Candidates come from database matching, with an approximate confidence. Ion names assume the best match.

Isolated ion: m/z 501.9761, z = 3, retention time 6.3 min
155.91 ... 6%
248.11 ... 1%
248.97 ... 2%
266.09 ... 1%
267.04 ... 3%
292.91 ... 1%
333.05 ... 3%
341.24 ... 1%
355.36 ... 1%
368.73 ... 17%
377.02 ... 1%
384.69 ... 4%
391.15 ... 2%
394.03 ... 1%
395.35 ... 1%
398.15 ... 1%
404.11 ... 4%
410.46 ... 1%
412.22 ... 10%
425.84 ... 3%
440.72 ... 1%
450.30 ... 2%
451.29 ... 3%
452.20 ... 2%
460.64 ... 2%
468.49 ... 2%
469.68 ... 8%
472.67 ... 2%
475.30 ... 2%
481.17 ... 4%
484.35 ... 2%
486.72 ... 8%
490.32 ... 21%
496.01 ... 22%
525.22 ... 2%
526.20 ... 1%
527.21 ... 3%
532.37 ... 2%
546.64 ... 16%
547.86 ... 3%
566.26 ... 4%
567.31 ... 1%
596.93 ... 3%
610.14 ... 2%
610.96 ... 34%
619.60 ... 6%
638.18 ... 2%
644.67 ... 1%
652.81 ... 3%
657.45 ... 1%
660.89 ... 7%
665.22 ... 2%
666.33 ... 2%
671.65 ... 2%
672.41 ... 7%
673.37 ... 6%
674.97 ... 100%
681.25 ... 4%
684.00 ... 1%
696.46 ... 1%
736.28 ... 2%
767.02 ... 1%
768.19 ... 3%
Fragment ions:
  412.22 y3
  525.22 y4
  425.84 b2^2
  490.32 b3^2
  546.64 b4^2
  610.96 b5^2
  674.97 b6^2
  496.01 prec-H2O^3
Putative peptide: [+304.2054]-K[+304.2054]LEIQQH [very strong]
Mods: an iTRAQ 8-plex tag on the N-terminus and an iTRAQ 8-plex tag on K1; Chemical formula: C53[13C]14H114N18[15N]2O18; Monoisotopic mass: 1502.9030 Da; Explained intensity: 56%; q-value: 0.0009; Protein match: Large ribosomal subunit protein eL43A (RPL43A, P0CX25); Location: 28-34; Precursor neutral mass: 1502.906 Da

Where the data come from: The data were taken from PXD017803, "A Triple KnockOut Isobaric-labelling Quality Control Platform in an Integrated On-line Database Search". The sample derives from Saccharomyces cerevisiae. The protease here was trypsin. Acquired with CID fragmentation. Fragment m/z values are accurate only to about 0.5.